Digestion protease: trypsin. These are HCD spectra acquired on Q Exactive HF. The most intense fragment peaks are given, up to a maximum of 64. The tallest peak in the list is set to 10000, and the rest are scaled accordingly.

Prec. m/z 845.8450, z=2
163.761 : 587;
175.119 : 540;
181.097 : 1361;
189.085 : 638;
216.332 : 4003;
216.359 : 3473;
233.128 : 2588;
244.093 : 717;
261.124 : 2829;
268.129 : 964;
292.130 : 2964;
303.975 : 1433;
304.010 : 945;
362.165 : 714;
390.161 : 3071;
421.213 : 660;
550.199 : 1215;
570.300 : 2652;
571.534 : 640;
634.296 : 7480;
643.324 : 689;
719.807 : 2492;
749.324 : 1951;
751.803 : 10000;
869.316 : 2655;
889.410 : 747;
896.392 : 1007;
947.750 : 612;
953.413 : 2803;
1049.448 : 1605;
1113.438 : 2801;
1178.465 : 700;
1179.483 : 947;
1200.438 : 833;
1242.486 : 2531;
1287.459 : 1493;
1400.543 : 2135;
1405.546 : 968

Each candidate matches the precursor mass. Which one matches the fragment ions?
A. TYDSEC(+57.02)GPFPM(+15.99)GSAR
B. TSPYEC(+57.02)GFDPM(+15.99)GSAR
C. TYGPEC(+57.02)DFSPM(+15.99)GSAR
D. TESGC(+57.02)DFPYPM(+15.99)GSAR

Select B (TSPYEC(+57.02)GFDPM(+15.99)GSAR).

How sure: very high, 99%
Explained peaks: 175.119 (y1), 634.296 (y6), 749.324 (y7), 896.392 (y8), 953.413 (y9), 1113.438 (y10), 1242.486 (y11), 1405.546 (y12), 751.803 (y13^2), 189.085 (b2), 570.300 (y6-CH4SO), 889.410 (y9-CH4SO), 1049.448 (y10-CH4SO), 719.807 (y13-CH4SO^2), 268.129 (b3-H2O), 233.128 (internal-PY-CO), 261.124 (internal-PY), 550.199 (internal-PYEC(+57.02))